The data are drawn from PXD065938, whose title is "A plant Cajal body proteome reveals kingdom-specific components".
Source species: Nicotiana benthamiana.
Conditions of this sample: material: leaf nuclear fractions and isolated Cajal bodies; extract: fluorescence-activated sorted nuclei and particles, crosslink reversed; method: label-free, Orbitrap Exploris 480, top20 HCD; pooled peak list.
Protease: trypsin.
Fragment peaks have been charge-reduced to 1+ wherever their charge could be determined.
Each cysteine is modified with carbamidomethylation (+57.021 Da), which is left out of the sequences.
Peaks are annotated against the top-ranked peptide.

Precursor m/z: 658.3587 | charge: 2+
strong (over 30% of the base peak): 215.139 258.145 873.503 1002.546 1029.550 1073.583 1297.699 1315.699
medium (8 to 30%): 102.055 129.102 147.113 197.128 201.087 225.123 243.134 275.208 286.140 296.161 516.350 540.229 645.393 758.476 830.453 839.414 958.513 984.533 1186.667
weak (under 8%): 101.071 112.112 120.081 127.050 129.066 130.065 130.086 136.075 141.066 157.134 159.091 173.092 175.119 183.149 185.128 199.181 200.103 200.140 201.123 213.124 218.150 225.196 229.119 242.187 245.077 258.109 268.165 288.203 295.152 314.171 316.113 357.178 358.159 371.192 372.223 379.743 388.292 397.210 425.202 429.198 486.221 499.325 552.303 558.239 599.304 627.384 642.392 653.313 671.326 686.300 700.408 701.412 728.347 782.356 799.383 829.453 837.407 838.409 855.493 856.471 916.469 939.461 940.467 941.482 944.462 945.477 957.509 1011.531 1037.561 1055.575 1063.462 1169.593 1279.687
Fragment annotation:
- 147.113: y1 +K
- 275.208: y2 +K
- 388.292: y3 +L
- 516.350: y4 +Q
- 645.393: y5 +E
- 758.476: y6 +I
- 379.743: y6^2
- 873.503: y7 +D
- 1002.546: y8 +E
- 1073.583: y9 +A
- 1186.667: y10 +L
- 243.134: b2 +EL
- 314.171: b3 +A
- 558.239: b5 +ED
- 671.326: b6 +I
- 129.102: y1-18
- 130.086: y1-17
- 499.325: y4-17
- 627.384: y5-18
- 855.493: y7-18
- 856.471: y7-17
- 984.533: y8-18
- 1055.575: y9-18
- 225.123: b2-18
- 296.161: b3-18
- 425.202: b4-18
- 540.229: b5-18
- 653.313: b6-18
- 782.356: b7-18
- 102.055: a1
- 215.139: a2
- 157.134: int(LA-28)
- 173.092: int(AE-28)
- 185.128: int(LA)
- 201.087: int(AE)
- 201.123: int(DI-28)
- 229.119: int(DI)
- 242.187: int(LK)
- 245.077: int(ED)
- 258.109: int(EQ)
- 316.113: int(AED)
- 358.159: int(EDI)
- 371.192: int(IEQ)
- 429.198: int(LAED)
- 486.221: int(DIEQ)
- 101.071: Q immonium
Best match: ELAEDIEQLKK (99%)
PTMs: none
Chemical formula: C57H98N14O21
Calculated monoisotopic mass: 1314.7031 Da
Precursor mass error: -0.2 ppm
Intensity explained: 59%
Neutral mass: 1314.703 Da